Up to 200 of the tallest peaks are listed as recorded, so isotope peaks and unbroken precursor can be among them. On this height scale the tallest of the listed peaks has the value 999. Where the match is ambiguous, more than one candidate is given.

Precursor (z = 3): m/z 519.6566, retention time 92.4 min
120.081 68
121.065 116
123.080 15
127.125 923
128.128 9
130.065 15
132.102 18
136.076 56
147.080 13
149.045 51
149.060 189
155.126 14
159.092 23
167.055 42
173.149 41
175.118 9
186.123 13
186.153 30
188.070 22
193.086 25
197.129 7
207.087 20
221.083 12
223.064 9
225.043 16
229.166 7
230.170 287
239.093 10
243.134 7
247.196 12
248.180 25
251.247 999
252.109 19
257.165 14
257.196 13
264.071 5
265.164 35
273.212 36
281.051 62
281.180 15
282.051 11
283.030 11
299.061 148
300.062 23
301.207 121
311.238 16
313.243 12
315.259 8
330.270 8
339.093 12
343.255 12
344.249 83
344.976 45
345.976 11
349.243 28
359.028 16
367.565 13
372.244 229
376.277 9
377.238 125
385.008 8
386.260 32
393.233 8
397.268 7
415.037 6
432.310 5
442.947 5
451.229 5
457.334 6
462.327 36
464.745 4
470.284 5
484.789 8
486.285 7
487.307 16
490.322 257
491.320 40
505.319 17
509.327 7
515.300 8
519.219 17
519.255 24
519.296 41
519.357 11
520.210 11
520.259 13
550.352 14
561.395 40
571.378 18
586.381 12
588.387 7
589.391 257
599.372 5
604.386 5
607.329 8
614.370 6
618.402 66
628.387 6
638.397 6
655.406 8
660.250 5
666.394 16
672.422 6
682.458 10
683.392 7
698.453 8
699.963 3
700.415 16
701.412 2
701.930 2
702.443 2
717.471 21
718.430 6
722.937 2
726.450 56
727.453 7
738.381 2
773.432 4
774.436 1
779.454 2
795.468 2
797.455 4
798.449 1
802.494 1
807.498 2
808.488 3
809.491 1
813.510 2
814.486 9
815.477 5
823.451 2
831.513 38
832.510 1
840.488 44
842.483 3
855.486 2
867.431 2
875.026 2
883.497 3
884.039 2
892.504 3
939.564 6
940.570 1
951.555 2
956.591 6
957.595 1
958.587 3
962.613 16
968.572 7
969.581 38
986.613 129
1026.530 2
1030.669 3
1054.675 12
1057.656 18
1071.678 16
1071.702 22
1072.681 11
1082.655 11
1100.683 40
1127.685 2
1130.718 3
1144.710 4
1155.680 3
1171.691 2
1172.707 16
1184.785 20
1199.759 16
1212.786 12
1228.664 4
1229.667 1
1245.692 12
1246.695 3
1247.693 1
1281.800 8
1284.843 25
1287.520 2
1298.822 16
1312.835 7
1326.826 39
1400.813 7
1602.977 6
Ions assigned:
ion	m/z
y1	132.102
y3	618.402
y4	717.471
y5	831.513
y6	968.572
y6++	484.789
b1	377.238
b2	490.322
b3	589.391
b4	726.450
b5	840.488
b6	939.564
b6++	470.284
y2-H2O	243.134
y5-NH3	814.486
b3-H2O	571.378
a1	349.243
a2	462.327
a3	561.395
a4	698.453
internal NVK(tmt)E	700.415
immonium F	120.081
tag ion	230.170
reporter	127.125
reporter	128.128
internal NVK(tmt)E M+1	701.412
b4 M+1	727.453
y5 M+1	832.510
b6 M+1	940.570
Hits:
1. (tmt)-FLVHNVK(tmt)EL (confidence 99%)
Modifications: a TMT 6/10/11-plex tag on the N-terminus and a TMT 6/10/11-plex tag on K7 | Monoisotopic mass: 1555.9492 Da | Error: -0.8 ppm | Explained intensity: 38% | Bond coverage: 7 of 8 | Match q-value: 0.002 | Precursor neutral mass: 1555.948 Da | Specificity: one end was not made by the enzyme | Residues the ladder does not order: K7-E8

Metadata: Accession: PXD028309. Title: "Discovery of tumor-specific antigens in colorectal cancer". The sample was prepared from Homo sapiens. Conditions of this sample: material: colon tissue (tumor and matched normal adjacent tissue); clinical group: colorectal cancer patient; extract: MHC class I immunoprecipitation (W6/32); tmt channels: normal adjacent tissue (126) and tumor (127N). The proteins had been digested by trypsin. Acquisition was done on Orbitrap Exploris 480.